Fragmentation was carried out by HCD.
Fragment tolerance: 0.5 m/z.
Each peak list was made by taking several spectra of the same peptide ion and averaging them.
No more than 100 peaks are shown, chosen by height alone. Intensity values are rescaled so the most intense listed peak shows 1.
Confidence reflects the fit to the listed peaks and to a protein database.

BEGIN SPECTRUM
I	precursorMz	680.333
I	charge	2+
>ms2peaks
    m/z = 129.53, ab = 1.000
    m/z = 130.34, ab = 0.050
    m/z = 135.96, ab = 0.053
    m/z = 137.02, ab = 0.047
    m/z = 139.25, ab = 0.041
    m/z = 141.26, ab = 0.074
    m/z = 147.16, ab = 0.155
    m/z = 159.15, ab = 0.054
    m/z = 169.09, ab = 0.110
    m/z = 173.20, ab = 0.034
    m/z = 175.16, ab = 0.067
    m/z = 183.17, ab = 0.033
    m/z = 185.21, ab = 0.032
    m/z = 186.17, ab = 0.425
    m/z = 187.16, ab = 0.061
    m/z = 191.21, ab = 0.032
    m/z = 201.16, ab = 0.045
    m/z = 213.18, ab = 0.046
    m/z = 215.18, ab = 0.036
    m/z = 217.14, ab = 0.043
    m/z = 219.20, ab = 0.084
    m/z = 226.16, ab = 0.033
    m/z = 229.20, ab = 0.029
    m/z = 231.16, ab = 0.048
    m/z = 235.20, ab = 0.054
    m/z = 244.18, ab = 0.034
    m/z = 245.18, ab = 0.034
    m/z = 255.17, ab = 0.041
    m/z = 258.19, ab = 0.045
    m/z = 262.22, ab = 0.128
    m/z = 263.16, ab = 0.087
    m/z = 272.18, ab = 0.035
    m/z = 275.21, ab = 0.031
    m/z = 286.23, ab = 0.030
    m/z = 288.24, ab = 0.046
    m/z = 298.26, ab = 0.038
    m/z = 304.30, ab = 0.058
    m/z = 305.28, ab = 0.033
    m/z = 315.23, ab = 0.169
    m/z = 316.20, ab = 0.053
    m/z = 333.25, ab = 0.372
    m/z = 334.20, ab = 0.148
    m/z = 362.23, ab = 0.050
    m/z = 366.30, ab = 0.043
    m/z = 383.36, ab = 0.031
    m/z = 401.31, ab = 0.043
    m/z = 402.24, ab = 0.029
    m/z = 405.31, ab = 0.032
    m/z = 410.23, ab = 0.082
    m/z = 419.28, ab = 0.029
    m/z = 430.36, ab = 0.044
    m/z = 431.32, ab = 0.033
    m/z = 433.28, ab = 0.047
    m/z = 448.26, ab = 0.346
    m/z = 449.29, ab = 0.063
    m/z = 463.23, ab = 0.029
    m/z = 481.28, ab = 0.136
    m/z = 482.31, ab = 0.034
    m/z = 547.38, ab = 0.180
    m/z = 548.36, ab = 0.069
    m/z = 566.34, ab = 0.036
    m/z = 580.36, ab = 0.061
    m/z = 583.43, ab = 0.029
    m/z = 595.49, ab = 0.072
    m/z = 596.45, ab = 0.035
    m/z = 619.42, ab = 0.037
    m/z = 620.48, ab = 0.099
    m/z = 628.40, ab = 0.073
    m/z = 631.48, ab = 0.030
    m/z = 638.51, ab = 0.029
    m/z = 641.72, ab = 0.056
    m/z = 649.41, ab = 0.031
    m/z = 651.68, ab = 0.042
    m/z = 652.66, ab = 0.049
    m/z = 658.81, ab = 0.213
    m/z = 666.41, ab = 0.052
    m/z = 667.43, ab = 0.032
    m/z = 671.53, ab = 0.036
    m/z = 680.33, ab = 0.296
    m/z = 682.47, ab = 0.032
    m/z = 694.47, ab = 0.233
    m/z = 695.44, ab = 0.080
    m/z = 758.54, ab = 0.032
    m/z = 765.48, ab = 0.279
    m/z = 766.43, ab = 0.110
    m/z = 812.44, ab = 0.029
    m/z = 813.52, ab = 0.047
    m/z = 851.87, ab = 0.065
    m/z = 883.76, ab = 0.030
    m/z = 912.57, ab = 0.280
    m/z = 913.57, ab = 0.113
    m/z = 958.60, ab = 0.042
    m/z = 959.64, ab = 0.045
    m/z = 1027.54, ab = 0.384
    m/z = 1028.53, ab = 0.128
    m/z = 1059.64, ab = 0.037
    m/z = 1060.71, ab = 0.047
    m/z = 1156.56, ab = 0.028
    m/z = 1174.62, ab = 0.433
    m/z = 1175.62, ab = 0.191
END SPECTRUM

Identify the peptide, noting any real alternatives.
GKFDFAFVDADK [99%]

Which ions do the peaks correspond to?
y1 147.16 | b2-NH3 169.09 | b2 186.17 | y2-H2O 244.18 | y2-NH3 245.18 | y2 262.22 | b3-H2O or y3-H2O 315.23 | y3 or b3 333.25 | y4 or b4 448.26 | y5 547.38 | y5 iso1 548.36 | b5 595.49 | b5 iso1 596.45 | b6-NH3 649.41 | b6 666.41 | y6 694.47 | y6 iso1 695.44 | y7 765.48 | y7 iso1 766.43 | b7 813.52 | b8 or y8 912.57 | y9 1027.54 | y9 iso1 1028.53 | y10-H2O 1156.56 | y10 1174.62 | y10 iso1 1175.62

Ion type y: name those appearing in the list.
y1, y2, y5, y6, y7, y9 and y10.